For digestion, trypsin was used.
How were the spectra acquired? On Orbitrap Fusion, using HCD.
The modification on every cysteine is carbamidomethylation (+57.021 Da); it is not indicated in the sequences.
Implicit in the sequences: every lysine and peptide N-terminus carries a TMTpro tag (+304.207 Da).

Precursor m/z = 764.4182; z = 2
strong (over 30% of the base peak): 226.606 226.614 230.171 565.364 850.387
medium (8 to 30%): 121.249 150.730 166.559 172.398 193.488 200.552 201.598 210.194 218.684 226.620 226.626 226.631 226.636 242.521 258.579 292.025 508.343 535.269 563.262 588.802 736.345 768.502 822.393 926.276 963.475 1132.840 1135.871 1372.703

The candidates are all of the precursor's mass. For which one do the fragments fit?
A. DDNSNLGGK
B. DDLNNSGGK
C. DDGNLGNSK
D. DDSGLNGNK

A; DDNSNLGGK. Matched b and y ions by option: 6 for A, 4 for B, 1 for C and 3 for D.

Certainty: 0.99
Peak identities: 508.34 y2, 565.36 y3, 535.27 b2, 736.35 b4, 850.39 b5, 963.48 b6, 822.39 a5